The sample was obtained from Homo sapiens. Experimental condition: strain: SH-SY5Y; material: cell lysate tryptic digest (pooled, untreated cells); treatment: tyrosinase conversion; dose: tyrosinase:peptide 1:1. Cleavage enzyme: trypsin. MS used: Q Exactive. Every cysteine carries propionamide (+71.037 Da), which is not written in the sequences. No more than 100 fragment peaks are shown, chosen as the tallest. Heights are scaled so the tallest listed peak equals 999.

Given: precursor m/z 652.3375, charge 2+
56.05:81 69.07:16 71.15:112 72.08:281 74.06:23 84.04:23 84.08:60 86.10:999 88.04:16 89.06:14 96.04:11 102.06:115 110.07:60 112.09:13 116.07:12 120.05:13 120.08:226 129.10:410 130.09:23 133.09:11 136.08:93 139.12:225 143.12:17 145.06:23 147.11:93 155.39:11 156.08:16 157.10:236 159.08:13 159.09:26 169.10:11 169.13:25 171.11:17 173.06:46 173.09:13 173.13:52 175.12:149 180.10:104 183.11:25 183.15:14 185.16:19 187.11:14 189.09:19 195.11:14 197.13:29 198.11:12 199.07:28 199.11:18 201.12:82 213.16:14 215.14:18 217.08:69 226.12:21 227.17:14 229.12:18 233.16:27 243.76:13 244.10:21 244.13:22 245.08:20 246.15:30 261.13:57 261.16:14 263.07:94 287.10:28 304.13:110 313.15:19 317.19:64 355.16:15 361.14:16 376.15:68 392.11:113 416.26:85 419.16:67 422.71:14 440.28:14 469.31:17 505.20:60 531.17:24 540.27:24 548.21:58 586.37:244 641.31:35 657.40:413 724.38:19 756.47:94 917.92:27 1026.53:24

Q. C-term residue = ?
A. R (arginine).

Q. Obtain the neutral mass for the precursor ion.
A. 1302.660 Da, from (m/z − 1.00728) × 2.

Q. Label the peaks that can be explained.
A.
mz,ion
175.12,y1
246.15,y2
317.19,y3
416.26,y4
586.37,y6
657.40,y7
756.47,y8
157.10,b1
304.13,b2
419.16,b3
548.21,b4
355.16,b3-CH4SO
129.10,a1
143.12,int(VA-CO)
171.11,int(VA)
185.16,int(IV-CO)
201.12,int(EV-CO)
213.16,int(IV)
217.08,int(DE-CO)
229.12,int(EV)
245.08,int(DE)
263.07,int(M(ox)D)
392.11,int(M(ox)DE)
72.08,imm(V)
84.04,imm(E-H2O)
86.10,imm(L/I)
88.04,imm(D)
102.06,imm(E)
112.09,imm(R-NH3)

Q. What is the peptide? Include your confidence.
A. (carb)-LM(ox)DEVAGIVAAR [good, 90%]

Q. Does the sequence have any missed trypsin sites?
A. Count: 0.

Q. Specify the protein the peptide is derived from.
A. Cytosolic acyl coenzyme A thioester hydrolase (ACOT7, O00154), residues 253 to 264.

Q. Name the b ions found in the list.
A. b1, b2, b3 and b4.